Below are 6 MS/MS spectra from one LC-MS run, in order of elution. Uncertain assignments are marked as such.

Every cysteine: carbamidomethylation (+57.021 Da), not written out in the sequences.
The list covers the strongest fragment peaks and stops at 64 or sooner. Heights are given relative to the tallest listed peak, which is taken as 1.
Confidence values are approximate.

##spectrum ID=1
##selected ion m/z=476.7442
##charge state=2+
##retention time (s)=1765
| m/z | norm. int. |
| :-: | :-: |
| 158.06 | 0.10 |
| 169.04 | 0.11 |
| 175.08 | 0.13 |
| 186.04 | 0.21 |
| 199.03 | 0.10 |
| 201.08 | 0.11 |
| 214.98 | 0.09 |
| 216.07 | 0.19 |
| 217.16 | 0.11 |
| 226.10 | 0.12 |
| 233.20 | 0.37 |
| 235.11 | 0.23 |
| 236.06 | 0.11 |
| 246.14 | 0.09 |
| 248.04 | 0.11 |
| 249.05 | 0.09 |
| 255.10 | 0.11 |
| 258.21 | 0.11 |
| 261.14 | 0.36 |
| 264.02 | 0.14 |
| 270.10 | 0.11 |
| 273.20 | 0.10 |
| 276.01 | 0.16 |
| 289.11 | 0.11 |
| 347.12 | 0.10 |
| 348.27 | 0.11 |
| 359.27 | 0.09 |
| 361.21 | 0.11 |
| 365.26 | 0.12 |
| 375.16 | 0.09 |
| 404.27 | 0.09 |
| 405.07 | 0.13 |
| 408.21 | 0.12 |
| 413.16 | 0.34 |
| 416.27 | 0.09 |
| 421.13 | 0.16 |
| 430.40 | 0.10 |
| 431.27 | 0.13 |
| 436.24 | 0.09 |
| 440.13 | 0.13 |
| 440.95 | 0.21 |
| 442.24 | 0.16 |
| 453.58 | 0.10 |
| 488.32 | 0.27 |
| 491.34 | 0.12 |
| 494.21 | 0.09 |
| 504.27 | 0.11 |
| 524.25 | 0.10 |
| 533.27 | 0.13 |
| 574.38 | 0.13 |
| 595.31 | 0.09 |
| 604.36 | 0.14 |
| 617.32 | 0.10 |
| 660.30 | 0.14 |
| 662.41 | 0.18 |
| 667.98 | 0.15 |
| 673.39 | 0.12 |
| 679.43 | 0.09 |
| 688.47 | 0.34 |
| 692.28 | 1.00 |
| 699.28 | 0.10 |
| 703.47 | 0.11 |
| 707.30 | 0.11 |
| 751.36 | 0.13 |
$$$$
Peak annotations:
a2: 233.20
b2: 261.14
y2: 276.01
b3: 348.27
y3: 404.27
b4: 405.07
y4: 491.34
y7: 692.28
Best hit: LFSGGSQEK (0.75)
Observed mass: 951.474 Da

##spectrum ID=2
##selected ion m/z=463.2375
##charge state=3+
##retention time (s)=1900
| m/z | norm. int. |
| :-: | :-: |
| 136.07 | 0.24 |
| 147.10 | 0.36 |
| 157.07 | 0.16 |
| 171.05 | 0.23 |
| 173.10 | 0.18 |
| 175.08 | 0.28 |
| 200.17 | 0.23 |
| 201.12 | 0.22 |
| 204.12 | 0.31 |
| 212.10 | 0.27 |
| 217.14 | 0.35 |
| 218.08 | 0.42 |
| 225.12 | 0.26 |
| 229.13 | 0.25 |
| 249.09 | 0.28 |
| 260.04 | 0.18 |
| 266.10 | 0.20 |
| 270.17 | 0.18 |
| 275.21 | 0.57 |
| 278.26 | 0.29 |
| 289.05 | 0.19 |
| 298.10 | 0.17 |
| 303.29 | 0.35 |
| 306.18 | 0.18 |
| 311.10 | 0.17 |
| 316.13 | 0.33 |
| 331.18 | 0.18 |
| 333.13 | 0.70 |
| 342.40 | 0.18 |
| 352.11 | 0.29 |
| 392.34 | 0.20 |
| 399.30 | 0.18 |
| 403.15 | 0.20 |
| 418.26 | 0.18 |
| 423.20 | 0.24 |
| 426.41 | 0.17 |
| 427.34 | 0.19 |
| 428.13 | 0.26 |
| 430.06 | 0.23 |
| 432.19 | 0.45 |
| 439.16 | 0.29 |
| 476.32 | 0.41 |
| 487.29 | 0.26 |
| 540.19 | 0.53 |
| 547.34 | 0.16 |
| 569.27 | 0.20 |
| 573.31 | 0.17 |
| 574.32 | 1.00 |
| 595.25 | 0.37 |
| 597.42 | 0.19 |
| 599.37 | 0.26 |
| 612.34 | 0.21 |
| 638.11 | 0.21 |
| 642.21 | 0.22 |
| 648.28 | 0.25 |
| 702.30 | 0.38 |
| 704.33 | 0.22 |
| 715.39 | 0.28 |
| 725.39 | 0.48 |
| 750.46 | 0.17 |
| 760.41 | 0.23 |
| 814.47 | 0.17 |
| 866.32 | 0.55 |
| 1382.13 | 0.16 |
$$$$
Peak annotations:
y1: 147.10
b2: 171.05
y2: 275.21
a3: 303.29
b3: 331.18
b4: 432.19
y4: 487.29
b6: 574.32
y5-NH3: 599.37
b12-H2O²⁺: 612.34
y12²⁺: 638.11
y7: 814.47
Best hit: IGCTAAPTEPDKK (0.90)
Modifications: only the fixed ones; Calculated monoisotopic mass: 1386.6813 Da; Mass error: +6.7 ppm; Observed mass: 1386.691 Da

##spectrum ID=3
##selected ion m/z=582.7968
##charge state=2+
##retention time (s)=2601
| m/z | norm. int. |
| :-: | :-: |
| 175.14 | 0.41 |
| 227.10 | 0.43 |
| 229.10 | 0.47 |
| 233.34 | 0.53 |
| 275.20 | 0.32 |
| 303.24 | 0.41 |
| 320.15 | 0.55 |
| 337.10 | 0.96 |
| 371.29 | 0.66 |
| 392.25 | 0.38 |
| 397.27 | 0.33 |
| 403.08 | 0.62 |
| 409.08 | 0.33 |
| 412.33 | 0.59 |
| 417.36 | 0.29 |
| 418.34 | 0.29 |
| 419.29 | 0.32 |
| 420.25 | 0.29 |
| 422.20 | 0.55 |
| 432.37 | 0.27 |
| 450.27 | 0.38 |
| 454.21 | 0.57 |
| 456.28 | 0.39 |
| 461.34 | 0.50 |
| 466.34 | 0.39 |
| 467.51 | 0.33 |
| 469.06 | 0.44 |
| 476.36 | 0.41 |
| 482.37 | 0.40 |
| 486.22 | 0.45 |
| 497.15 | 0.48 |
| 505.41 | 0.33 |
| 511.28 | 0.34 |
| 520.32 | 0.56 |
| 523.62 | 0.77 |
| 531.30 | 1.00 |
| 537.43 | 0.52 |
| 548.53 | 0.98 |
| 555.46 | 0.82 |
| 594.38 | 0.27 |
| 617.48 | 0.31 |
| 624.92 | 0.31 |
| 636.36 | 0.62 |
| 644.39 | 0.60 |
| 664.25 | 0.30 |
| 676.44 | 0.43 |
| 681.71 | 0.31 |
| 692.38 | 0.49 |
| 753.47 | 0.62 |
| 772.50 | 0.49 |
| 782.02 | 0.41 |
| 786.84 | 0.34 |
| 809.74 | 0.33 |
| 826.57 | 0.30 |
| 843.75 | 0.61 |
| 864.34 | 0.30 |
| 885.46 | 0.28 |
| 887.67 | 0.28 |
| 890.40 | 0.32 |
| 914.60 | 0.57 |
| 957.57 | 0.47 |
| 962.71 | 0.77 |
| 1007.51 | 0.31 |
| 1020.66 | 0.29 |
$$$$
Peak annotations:
y1: 175.14
y2: 303.24
y3: 417.36
y4: 531.30
y5: 644.39
y6: 772.50
y7-NH3: 826.57
y8: 914.60
Best hit: YSAAQLNNQR (0.98)
Modifications: none; Calculated monoisotopic mass: 1163.5683 Da; Mass error: +9.2 ppm; Observed mass: 1163.579 Da

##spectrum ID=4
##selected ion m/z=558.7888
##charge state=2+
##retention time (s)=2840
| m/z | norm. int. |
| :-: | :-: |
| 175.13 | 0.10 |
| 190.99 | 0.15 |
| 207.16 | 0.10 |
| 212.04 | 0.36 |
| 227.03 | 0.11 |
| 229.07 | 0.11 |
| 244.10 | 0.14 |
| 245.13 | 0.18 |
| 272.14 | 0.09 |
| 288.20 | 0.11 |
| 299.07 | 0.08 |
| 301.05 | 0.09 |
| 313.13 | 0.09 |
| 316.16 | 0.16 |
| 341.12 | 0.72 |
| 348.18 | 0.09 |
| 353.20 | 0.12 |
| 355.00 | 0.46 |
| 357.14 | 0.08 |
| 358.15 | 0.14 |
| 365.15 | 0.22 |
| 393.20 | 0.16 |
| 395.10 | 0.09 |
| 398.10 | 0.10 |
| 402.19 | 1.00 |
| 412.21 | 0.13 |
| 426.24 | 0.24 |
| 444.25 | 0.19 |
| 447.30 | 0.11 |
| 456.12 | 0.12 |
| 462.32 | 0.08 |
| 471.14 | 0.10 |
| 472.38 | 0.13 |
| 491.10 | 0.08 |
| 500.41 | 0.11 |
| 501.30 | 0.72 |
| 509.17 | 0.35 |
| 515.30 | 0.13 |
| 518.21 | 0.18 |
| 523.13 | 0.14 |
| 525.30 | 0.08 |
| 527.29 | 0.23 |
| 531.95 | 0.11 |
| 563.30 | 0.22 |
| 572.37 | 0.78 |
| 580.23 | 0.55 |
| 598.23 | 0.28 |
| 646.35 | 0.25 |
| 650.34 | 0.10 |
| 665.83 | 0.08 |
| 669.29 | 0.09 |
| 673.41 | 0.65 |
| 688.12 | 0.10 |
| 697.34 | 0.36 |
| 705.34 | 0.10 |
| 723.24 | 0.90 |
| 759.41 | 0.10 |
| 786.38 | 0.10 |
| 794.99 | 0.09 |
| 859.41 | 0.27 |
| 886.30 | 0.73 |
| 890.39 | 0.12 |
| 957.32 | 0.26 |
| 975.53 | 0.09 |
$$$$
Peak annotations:
y1: 175.13
y2: 288.20
y3: 402.19
b4-H2O: 426.24
b4: 444.25
y4: 501.30
b5-H2O: 527.29
y5: 572.37
b6-H2O: 598.23
y6: 673.41
b7-H2O: 697.34
y8: 859.41
Best hit: EQDATAVNIR (0.99)
Modifications: none; Calculated monoisotopic mass: 1115.5571 Da; Mass error: +5.3 ppm; Observed mass: 1115.563 Da

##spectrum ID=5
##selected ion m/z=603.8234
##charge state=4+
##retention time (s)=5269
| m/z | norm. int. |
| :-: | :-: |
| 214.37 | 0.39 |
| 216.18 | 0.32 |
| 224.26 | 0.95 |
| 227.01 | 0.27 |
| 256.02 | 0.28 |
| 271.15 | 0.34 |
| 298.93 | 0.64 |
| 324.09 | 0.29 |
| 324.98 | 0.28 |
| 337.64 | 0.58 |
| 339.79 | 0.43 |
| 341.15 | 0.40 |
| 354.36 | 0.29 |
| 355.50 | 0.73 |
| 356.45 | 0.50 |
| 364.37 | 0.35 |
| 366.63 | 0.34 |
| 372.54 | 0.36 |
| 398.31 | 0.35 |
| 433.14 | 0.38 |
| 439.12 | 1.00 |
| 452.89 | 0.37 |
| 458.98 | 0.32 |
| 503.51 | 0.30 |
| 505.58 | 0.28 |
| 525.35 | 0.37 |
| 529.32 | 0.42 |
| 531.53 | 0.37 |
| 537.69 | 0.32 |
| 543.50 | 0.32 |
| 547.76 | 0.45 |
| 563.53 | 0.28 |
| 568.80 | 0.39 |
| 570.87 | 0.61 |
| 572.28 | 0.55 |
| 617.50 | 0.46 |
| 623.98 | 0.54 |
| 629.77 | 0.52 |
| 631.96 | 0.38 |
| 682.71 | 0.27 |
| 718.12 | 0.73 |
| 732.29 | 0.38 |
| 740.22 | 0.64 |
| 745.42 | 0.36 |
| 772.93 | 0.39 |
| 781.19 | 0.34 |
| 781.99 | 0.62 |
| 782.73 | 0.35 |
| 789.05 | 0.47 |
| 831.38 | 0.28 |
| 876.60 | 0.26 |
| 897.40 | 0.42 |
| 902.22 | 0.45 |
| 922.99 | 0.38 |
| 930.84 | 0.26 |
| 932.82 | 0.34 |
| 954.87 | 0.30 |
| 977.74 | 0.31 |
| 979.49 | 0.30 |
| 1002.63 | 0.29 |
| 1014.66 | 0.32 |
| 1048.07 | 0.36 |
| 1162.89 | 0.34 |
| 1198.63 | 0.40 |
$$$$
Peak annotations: none made
Best hit: unassigned
Observed mass: 2411.264 Da

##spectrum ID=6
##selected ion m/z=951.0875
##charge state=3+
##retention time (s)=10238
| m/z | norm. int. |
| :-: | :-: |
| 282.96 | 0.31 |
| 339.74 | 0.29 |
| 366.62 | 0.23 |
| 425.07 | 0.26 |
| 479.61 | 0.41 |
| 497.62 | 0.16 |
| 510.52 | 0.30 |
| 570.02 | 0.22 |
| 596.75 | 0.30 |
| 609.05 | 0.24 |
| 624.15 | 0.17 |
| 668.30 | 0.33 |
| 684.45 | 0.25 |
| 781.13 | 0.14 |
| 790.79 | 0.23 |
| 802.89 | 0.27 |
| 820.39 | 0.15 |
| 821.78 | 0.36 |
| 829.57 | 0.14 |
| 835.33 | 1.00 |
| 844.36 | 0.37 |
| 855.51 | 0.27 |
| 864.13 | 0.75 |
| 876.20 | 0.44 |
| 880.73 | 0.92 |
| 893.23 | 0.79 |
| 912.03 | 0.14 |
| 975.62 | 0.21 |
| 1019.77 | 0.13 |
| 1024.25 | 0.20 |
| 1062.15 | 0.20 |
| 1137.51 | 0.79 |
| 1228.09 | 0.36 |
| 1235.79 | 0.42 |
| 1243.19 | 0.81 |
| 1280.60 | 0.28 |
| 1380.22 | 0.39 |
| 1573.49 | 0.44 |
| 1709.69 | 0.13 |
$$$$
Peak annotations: none made
Best hit: not identified
Observed mass: 2850.241 Da

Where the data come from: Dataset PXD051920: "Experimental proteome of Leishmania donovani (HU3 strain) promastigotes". Material from Leishmania donovani was analysed. Sample details: strain: HU3; material: promastigote cells; time: mid-logarithmic growth phase; medium: RPMI with 10% fetal bovine serum and hemin. Protease for the digest: trypsin. Acquired on LTQ Orbitrap Velos. Fragment tolerance: 0.5 m/z.